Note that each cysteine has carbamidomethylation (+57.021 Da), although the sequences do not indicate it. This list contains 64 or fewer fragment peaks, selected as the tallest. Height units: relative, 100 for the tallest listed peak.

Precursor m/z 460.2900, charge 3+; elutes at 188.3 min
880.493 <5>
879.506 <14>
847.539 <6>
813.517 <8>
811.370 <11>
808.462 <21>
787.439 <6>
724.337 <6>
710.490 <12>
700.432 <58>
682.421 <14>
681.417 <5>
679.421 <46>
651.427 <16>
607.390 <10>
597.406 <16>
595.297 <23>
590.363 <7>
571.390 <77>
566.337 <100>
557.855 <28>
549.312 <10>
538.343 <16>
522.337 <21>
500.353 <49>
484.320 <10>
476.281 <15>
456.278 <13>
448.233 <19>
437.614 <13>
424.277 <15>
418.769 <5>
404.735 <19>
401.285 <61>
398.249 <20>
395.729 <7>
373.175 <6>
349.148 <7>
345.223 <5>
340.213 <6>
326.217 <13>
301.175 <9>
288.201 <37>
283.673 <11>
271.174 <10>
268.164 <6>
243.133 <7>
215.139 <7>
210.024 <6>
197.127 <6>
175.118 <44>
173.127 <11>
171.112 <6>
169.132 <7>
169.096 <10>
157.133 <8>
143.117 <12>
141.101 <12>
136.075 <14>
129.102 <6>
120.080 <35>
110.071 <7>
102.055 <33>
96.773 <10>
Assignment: QRLPALEAVLLR (confidence 0.99)
Chemical formula: C62H111N19O16 | Precursor error: +1.8 ppm | Backbone bonds with an ion: 8 of 11 | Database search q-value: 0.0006 | Measured neutral mass: 1377.848 Da | Order taken from the database: Q1-L3, P4-A5
Peaks accounted for:
E immonium: 102.055
internal PA-CO: 141.101
internal AV-CO: 143.117
internal PA: 169.096
internal AV: 171.112
y1: 175.118
internal LE-CO: 215.139
internal LE: 243.133
y2-NH3: 271.174
b5²⁺: 283.673
y2: 288.201
b6²⁺: 340.213
b7-H2O²⁺: 395.729
b3: 398.249
y3: 401.285
b7²⁺: 404.735
y4: 500.353
a5: 538.343
b5-NH3: 549.312
b5: 566.337
y5: 571.390
a6: 651.427
b6: 679.421
y6-H2O: 682.421
y6: 700.432
b7: 808.462
y7: 813.517
b8: 879.506

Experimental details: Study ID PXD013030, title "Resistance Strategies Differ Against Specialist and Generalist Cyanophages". Sample details: organism: Synechococcus; treatment: cyanophage infection. Cleaved with trypsin. Fragmentation was carried out by HCD, with Q Exactive as the instrument.